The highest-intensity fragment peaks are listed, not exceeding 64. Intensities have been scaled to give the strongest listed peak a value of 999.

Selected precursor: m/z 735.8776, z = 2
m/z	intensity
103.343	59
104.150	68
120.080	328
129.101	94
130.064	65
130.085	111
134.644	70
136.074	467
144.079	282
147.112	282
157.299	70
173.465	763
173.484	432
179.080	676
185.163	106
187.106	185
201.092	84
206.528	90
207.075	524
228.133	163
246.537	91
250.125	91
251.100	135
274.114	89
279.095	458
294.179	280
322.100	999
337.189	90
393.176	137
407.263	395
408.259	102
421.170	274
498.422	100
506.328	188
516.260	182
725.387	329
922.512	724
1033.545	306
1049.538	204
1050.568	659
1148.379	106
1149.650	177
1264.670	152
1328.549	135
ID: (+43.01)-YDVQSDTLVLFK (prob. 85%)
Modified residues: carbamylation on the N-terminus
Formula: C67H103N15O22
Mass error: +0.3 ppm
Protein match: Protein disulfide-isomerase (H4Q32_005533, A0ABQ8N100)
Protein's organism: Labeo rohita
Fragment annotation:
ion	m/z
y(1) +K	147.112
y(2) +F	294.179
y(3) +L	407.263
y(4) +V	506.328
y(8)	922.512
y(9) +Q	1050.568
y(10) +V	1149.650
y(11) +D	1264.670
b(1) +(+43.01)-Y	207.075
b(2) +D	322.100
b(3) +V	421.170
y(1)-H2O	129.101
y(1)-NH3	130.085
y(9)-NH3	1033.545
a(1)	179.080
a(3)	393.176
internal VQ	228.133
imm(F)	120.080
imm(Y)	136.074

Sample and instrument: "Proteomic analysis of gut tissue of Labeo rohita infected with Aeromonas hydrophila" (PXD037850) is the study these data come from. The sample originates from Labeo rohita. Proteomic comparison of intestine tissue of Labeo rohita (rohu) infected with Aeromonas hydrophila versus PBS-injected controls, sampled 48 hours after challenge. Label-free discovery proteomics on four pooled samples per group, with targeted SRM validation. Experimental condition: material: intestine tissue; treatment: vehicle (PBS injection); time: 48 hours post infection. Proteins were proteolysed with trypsin. Instrument: Orbitrap Fusion; fragmentation: HCD.